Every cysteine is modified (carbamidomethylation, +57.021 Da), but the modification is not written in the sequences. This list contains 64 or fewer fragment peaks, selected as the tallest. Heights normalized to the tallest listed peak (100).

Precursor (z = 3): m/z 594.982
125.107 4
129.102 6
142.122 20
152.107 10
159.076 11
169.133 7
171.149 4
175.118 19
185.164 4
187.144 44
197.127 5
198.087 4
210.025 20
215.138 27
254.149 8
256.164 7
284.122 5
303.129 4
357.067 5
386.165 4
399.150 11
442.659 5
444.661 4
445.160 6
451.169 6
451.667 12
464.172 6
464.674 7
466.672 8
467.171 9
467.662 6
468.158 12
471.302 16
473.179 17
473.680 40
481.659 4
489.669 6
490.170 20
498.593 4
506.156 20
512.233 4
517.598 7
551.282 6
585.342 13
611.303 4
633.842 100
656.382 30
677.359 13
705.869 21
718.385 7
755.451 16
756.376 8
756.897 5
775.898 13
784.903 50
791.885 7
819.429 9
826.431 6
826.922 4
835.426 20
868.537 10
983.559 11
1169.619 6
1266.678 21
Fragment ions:
mz,ion
175.118,y1 +R
471.302,y4 +PAK
585.342,y5 +N
656.382,y6 +A
755.451,y7 +V
868.537,y8 +L
983.559,y9 +D
1169.619,y11 +GE
1266.678,y12 +P
633.842,y12++
677.359,y13++ +S
705.869,y14++ +G
784.903,y16++ +GT
835.426,y17++ +T
215.138,b2 +LT
775.898,y16-H2O++
197.127,b2-H2O
254.149,b3-H2O
187.144,a2
159.076,internal TG
284.122,internal PGE
303.129,internal GTGS
399.150,internal PGED
512.233,internal PGEDL
611.303,internal PGEDLV
Leading candidate: LTGTGSPGEDLVANPAKR (confident, 99%)
Modifications: none
Chemical formula: C75H127N23O27
Bond coverage: 13 of 17
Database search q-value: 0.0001
Order taken from the database: G3-T4, G8-E9, P15-K17

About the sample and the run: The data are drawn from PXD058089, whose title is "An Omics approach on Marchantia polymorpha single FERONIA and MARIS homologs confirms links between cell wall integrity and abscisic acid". The sample under study is from Marchantia polymorpha. The sample: run type: fraction series; material: thallus with rhizoids; pooled conditions: Tak-1, Tak-2, Mpfer-1, Mpmri-1; extract: strong cation exchange fractionation; fraction: SCX fraction 7. Proteolysis was carried out with trypsin. Acquisition: HCD on Q Exactive Plus.